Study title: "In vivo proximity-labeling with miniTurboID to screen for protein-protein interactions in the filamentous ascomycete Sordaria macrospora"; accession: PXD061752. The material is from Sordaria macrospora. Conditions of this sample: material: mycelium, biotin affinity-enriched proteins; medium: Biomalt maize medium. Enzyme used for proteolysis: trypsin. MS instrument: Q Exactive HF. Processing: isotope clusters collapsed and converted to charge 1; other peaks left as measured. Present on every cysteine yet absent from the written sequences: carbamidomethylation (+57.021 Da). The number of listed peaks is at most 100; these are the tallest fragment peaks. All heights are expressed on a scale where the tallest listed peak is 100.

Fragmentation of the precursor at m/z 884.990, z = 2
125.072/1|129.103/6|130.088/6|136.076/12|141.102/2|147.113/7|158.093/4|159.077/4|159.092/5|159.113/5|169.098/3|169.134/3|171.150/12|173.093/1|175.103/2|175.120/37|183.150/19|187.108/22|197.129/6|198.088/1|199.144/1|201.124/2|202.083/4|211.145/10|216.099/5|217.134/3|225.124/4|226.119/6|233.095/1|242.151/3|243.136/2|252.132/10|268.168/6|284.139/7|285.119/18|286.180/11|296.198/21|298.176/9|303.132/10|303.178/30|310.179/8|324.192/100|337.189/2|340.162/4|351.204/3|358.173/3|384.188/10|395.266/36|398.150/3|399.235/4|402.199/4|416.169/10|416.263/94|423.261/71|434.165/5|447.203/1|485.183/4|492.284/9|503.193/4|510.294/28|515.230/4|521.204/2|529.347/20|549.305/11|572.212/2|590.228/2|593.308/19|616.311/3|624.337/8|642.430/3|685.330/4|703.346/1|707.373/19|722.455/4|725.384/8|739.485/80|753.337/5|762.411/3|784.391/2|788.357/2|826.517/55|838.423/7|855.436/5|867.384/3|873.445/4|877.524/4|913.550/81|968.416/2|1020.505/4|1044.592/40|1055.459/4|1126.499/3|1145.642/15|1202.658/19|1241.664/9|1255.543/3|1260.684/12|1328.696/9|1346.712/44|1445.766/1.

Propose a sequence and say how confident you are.
[-17.0265]-QIVVSGGTMSSPLILQR
Confidence in the match: probable, 90%
Runners-up: none found

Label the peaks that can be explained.
324.19 [b3]; 416.26 [y3]; 913.55 [y8]; 739.49 [y6]; 423.26 [b4]; 826.52 [y7]; 1346.71 [y13]; 1044.59 [y9]; 175.12 [y1]; 395.27 [a4]; 303.18 [y2]; 510.29 [b5]; 187.11 [int(VS)]; 296.20 [a3]; 529.35 [y4]; 707.37 [b8-H2O]; 1202.66 [y11]; 183.15 [int(PL-CO)]; 1145.64 [y10]; 171.15 [int(VV-CO)]; 549.31 [b6-H2O]; 211.15 [int(PL)]; 303.13 [int(SGGT)]; 1241.66 [y12-H2O]; 1328.70 [y13-H2O]; 298.18 [int(SPL)]; 492.28 [b5-H2O]; 725.38 [b8]; 624.34 [b7]; 197.13 [a2]; 159.11 [int(VS-CO)]; 216.10 [int(GGT)]; 399.24 [y3-NH3]; 202.08 [int(SGG)]; 159.08 [int(GT)]; 158.09 [y1-NH3]; 722.46 [y6-NH3]; 225.12 [b2]; 642.43 [y5]; 169.10 [int(VS-H2O)]; 242.15 [int(LQ)]; 198.09 [int(GGT-H2O)]; 199.14 [int(VV)]; 233.10 [int(TM)]

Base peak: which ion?
m/z 324.192 is labelled b3, which refers to the first 3 residues (QIV), charge 1+.